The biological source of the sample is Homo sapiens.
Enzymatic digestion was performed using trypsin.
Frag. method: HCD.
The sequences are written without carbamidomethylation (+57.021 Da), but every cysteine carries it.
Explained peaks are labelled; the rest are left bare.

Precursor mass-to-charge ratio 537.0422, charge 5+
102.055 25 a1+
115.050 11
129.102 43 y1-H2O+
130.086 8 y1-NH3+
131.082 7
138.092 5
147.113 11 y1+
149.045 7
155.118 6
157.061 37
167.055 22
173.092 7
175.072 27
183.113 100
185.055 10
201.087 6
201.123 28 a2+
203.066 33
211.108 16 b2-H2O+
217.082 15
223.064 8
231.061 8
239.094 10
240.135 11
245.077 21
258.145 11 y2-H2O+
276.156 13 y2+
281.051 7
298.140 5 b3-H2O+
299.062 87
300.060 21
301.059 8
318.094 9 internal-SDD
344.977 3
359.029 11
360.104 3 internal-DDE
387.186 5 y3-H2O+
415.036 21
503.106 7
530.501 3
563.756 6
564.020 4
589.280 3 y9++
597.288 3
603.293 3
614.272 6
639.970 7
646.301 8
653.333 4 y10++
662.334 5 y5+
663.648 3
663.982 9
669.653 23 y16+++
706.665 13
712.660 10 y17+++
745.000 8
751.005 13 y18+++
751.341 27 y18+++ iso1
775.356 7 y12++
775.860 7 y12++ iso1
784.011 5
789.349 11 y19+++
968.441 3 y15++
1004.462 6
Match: EVSDDEAEEKEDKEEEKEKEEK (almost certain, 99%)
Precursor error: +0.9 ppm; Matched intensity: 33%; Cleavages seen: 11 of 21; From protein: Heat shock protein HSP 90-alpha (HSP90AA1, P07900); Measured neutral mass: 2680.175 Da